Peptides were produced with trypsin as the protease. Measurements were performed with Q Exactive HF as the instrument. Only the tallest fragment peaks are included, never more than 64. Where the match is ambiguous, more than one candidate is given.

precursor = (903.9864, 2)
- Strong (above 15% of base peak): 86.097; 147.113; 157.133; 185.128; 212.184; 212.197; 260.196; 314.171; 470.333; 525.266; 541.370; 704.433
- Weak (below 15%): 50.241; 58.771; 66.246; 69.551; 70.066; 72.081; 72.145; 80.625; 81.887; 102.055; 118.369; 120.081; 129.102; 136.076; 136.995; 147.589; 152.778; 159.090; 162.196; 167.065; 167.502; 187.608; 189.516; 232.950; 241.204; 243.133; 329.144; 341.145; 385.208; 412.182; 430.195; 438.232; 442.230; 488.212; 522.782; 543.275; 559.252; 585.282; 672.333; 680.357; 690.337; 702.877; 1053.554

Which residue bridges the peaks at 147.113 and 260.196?
A residue mass of 113.084, that of leucine or isoleucine (L/I), matches the observed gap of 113.083.

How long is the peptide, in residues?
A total of 18 residues.

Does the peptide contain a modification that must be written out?
Modifications to report: none.

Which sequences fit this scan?
AIEAGTFGDGAIYAPLLK, 99%

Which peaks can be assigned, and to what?
imm(P) at 70.066, imm(L/I) at 86.097, imm(E) at 102.055, imm(F) at 120.081, y1-H2O at 129.102, imm(Y) at 136.076, y1 at 147.113, a2 at 157.133, b2 at 185.128, IE internal at 243.133, y2 at 260.196, b3 at 314.171, b4 at 385.208, b5 at 442.230, y4 at 470.333, b6-H2O at 525.266, y5 at 541.370, b6 at 543.275, b7-H2O at 672.333, y14-H2O 2+ at 702.877, y6 at 704.433

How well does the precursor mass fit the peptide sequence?
The expected m/z is 903.9855, making the error +1.0 ppm.

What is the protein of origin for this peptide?
Alpha-1,4 glucan phosphorylase (CNAG_06666, J9VRE2), residues 834 to 851.

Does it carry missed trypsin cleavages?
No missed sites.

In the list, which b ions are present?
b2, b3, b4, b5 and b6.